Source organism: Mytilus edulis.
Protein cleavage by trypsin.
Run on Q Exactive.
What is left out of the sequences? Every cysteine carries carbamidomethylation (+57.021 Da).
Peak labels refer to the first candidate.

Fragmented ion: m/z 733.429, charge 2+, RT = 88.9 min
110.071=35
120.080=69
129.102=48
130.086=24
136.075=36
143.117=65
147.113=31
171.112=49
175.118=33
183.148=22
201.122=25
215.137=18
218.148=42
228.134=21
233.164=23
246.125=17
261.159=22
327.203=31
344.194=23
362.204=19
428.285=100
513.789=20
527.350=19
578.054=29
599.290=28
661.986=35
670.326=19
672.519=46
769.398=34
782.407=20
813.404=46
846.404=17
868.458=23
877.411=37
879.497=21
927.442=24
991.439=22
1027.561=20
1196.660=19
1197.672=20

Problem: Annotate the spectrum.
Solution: [(147.113, "y(1)"), (218.148, "y(2)"), (428.285, "y(4)"), (527.350, "y(5)"), (879.497, "y(8)"), (513.789, "y(9)++"), (1196.660, "y(11)"), (171.112, "b(2)"), (327.203, "b(4)"), (129.102, "y(1)-H2O"), (130.086, "y(1)-NH3"), (201.122, "y(2)-NH3"), (143.117, "a(2)"), (233.164, "int. LF-CO"), (261.159, "int. LF"), (110.071, "Imm-H"), (120.080, "Imm-F"), (1197.672, "y(11) iso1")]

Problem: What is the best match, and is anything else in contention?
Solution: GIVGLFSQHVPIAK
Confidence in the match: very high, 99%

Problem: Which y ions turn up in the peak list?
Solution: y1, y2, y4, y5, y8, y9 and y11.

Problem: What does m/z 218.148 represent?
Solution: The peak at m/z 218.148 belongs to y(2), i.e. the last 2 residues (AK), charge 1+.